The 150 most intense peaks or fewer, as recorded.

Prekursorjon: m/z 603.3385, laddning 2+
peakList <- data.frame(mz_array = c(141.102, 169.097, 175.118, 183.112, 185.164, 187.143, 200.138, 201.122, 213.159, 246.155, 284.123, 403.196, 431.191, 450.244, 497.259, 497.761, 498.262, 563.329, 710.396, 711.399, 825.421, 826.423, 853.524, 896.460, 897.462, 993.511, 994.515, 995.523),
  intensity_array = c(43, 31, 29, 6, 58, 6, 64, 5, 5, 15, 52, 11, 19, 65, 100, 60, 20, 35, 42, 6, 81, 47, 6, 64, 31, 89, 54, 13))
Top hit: LVPADFIGFAR
Match confidence: confident
Mods: none | Elemental formula: C58H88N14O14 | Calculated mass: 1204.6604 Da | Observed mass: 1204.662 Da
Peaks accounted for: internal-PA-28 (141.102); internal-PA (169.097); y1 (175.118); a2 (185.164); b2 (213.159); y2 (246.155); internal-PAD (284.123); internal-PADF (431.191); y4 (450.244); y9^2+ (497.259); y9^2+ iso1 (497.761); y9^2+ iso2 (498.262); y5 (563.329); y6 (710.396); y6 iso1 (711.399); y7 (825.421); y7 iso1 (826.423); y8 (896.460); y8 iso1 (897.462); y9 (993.511); y9 iso1 (994.515); y9 iso2 (995.523)

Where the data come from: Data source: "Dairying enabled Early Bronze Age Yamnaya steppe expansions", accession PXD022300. Ancient dental calculus from individuals of the western Eurasian steppe, from the Eneolithic to the Late Bronze Age, was analysed by shotgun palaeoproteomics. The aim was to detect dietary milk proteins and their animal source, and to test whether dairying began at the start of the Early Bronze Age. Each run is one individual's calculus extract. Recorded for this sample: organism: Homo sapiens; material: dental calculus (ancient). Digestion enzyme: trypsin. The data come from Q Exactive HF.